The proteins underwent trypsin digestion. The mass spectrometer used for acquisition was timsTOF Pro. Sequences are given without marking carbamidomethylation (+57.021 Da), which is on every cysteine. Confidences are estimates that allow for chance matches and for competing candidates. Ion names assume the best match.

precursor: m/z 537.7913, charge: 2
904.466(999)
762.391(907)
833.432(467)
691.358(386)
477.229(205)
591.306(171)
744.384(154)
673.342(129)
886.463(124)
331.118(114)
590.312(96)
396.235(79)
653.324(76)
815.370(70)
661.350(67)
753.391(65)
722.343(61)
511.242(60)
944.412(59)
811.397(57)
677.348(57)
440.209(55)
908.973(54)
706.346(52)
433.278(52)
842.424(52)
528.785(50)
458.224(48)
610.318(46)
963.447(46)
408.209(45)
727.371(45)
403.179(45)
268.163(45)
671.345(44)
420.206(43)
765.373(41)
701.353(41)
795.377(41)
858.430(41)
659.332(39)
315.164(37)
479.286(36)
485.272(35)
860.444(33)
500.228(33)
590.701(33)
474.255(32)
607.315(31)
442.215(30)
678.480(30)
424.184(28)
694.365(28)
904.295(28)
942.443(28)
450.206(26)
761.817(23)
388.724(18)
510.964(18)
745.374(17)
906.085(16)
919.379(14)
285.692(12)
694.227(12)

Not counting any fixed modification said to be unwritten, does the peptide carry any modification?
No, none to report.

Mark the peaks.
904.466,y10+
762.391,y8+
833.432,y9+
691.358,y7+
477.229,y5+
744.384,y8-H2O+
673.342,y7-H2O+
886.463,y10-H2O+
590.312,y6+
528.785,parent-H2O++
408.209,y9-H2O++
403.179,y4-NH3+
420.206,y4+
315.164,AAAT internal
485.272,b6+
745.374,y8-NH3+

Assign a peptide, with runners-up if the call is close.
AVAAATLGDASK
Probability: 99%

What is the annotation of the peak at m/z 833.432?
At m/z 833.432: y9+, corresponding to the last 9 residues (AATLGDASK), charge 1+.

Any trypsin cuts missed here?
None were missed.